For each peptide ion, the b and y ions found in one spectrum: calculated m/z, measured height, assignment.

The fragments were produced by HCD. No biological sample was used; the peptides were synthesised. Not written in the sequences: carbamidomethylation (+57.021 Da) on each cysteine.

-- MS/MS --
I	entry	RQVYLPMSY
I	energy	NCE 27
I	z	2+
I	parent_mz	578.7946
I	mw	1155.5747
m/z, abundance, ion
182.081, 29, y1
269.113, 47, y2
274.153, 2, b4(2+)
285.167, 1, b2
330.695, 5, b5(2+)
379.221, 13, b6(2+)
384.235, 3, b3
400.154, 2, y3
444.742, 1, b7(2+)
488.258, 3, b8(2+)
497.206, 27, y4
547.299, 11, b4
610.291, 3, y5
660.383, 100, b5
757.436, 1, b6
888.476, 64, b7
975.508, 18, b8

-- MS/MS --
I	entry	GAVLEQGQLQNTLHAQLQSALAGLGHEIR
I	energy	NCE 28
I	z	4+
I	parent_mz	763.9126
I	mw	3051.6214
m/z, abundance, ion
175.119, 11, y1
228.134, 66, b3
277.656, 4, y4(2+)
288.203, 16, y2
341.218, 27, b4
391.219, 10, y7(2+)
426.738, 18, y8(2+)
470.261, 34, b5
483.280, 7, y9(2+)
554.305, 11, y4
562.315, 6, y11(2+)
567.645, 7, y16(3+)
598.320, 17, b6
611.326, 40, y5
626.344, 6, y12(2+)
639.022, 9, y18(3+)
677.036, 11, y19(3+)
682.886, 8, y13(2+)
719.722, 19, y20(3+)
724.410, 11, y6
745.392, 46, b14(2+)
746.915, 7, y14(2+)
757.417, 34, y21(3+)
781.432, 54, y7
782.434, 28, y15(2+)
800.103, 12, y22(3+)
819.110, 100, y23(3+)
850.963, 14, y16(2+)
852.469, 45, y8
861.797, 69, y24(3+)
879.468, 7, b26(3+)
896.484, 11, b9
904.811, 68, y25(3+)
942.505, 25, y26(3+)
965.553, 18, y9
975.528, 8, y27(3+)
1044.545, 16, b20(2+)

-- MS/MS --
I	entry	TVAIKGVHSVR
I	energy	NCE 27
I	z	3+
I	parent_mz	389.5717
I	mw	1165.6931
m/z, abundance, ion
175.119, 5, y1
201.123, 21, b2
249.643, 5, y4(2+)
272.160, 3, b3
274.187, 2, y2
299.177, 1, y5(2+)
327.688, 6, y6(2+)
361.219, 12, y3
385.245, 1, b4
391.735, 71, y7(2+)
403.748, 1, b8(2+)
448.277, 19, y8(2+)
483.796, 100, y9(2+)
496.798, 1, b10(2+)
498.278, 19, y4
533.330, 9, y10(2+)
570.361, 1, b6
597.347, 6, y5
654.368, 53, y6
669.429, 1, b7
782.463, 24, y7
895.547, 1, y8

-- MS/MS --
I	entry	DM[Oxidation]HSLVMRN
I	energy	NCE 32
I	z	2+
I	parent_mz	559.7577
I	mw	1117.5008
m/z, abundance, ion
133.061, 9, y1
263.070, 10, b2
289.162, 11, y2
400.129, 16, b3
420.202, 36, y3
428.727, 100, y7(2+)
487.161, 10, b4
493.731, 14, b8(2+)
502.244, 24, y8(2+)
519.271, 45, y4
600.245, 4, b5
632.355, 47, y5
699.313, 7, b6
719.387, 92, y6
856.446, 33, y7

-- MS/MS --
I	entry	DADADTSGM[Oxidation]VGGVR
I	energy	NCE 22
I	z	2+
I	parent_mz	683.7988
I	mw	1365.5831
m/z, abundance, ion
175.119, 21, y1
187.071, 30, b2
274.187, 5, y2
302.098, 96, b3
331.209, 16, y3
373.135, 51, b4
388.230, 56, y4
440.221, 5, y9(2+)
487.299, 26, y5
488.162, 49, b5
497.735, 8, y10(2+)
533.253, 16, y11(2+)
589.210, 47, b6
590.767, 39, y12(2+)
626.285, 4, y13(2+)
634.334, 12, y6
676.242, 22, b7
691.356, 83, y7
733.263, 5, b8
778.388, 97, y8
879.435, 90, y9
880.299, 11, b9
979.367, 20, b10
994.462, 100, y10
1036.389, 7, b11
1065.499, 33, y11
1093.410, 2, b12
1180.526, 14, y12
1192.479, 9, b13

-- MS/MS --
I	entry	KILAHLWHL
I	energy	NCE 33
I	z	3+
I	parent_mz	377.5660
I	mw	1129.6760
m/z, abundance, ion
132.102, 42, y1
242.186, 2, b2
269.161, 100, y2
282.187, 2, b5(2+)
284.666, 1, y4(2+)
353.195, 51, y5(2+)
355.270, 3, b3
388.714, 28, y6(2+)
426.307, 8, b4
445.256, 22, y7(2+)
455.240, 49, y3
501.798, 3, y8(2+)
563.366, 8, b5
568.324, 28, y4
676.450, 3, b6
705.383, 15, y5
776.420, 22, y6
862.530, 1, b7
889.504, 5, y7